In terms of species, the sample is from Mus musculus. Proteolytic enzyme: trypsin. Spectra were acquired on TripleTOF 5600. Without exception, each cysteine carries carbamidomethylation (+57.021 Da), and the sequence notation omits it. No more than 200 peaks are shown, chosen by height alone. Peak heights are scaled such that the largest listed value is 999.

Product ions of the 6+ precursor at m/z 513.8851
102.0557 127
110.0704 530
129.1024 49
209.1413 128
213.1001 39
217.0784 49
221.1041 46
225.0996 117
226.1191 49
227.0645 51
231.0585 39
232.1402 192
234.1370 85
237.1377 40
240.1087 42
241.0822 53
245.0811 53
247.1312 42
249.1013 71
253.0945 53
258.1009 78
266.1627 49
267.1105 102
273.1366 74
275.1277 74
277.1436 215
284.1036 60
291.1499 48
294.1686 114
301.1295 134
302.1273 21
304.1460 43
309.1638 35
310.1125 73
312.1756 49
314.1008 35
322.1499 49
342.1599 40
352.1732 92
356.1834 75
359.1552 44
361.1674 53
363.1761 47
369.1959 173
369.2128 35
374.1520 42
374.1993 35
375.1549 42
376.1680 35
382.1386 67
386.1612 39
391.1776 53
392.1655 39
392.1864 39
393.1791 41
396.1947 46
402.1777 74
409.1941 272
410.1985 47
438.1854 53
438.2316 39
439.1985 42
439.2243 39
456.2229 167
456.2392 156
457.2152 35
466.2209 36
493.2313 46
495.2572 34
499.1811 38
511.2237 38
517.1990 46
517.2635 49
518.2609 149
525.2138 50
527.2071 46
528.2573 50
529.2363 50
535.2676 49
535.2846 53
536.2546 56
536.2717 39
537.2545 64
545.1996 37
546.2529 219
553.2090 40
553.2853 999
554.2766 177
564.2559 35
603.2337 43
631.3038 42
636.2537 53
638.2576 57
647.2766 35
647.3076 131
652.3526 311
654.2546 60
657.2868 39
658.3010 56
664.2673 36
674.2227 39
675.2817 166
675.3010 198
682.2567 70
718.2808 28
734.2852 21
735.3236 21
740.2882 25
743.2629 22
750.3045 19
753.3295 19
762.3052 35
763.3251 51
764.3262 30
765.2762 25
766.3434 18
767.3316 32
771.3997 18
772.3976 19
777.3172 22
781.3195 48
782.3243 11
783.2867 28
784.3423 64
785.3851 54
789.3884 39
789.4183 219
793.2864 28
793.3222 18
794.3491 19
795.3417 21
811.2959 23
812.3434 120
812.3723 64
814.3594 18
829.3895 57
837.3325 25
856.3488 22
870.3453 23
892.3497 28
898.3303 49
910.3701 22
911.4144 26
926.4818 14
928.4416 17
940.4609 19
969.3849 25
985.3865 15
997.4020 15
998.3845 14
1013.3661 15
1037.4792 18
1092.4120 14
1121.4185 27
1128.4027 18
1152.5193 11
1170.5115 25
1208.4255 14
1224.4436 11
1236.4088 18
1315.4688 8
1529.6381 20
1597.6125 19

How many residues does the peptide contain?
25 amino acid residues.

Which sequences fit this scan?
HRDHEHKDDEDDSEEDYHHVPSHGR
Estimated probability: 0.99
Other possibilities: n/a

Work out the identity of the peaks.
102.06 -> immonium E | 110.07 -> immonium H | 225.10 -> internal SH | 232.14 -> y2 | 247.13 -> internal HH-CO | 253.09 -> internal DH | 266.16 -> internal HK | 267.11 -> internal HE | 273.14 -> internal YH-CO | 275.13 -> internal HH | 277.14 -> y5++ | 294.17 -> b2 | 301.13 -> internal YH | 322.15 -> internal PSH | 352.17 -> y3-NH3 | 359.16 -> internal KDD | 369.20 -> y3 | 382.14 -> internal DHE | 391.18 -> b3-H2O | 392.17 -> b3-NH3 | 409.19 -> b3 | 410.20 -> b3 iso1 | 438.19 -> internal YHH | 439.20 -> y4-NH3 | 456.24 -> y4 | 518.26 -> a4 | 529.24 -> b4-NH3 | 535.27 -> y5-H2O | 536.25 -> y5-NH3 | 537.25 -> internal YHHV | 545.20 -> internal EDYH | 546.25 -> b4 | 553.29 -> y5 | 652.35 -> y6 | 657.29 -> b5-H2O | 658.30 -> y11-H2O++ | 675.28 -> y17+++ | 675.30 -> b5 | 718.28 -> b17+++ | 766.34 -> y13-H2O++ | 771.40 -> y7-H2O | 772.40 -> y7-NH3 | 789.42 -> y7 | 794.35 -> b6-H2O | 795.34 -> b6-NH3 | 812.34 -> b6 | 926.48 -> y8 | 940.46 -> b7 | 1037.48 -> b8-H2O | 1170.51 -> b9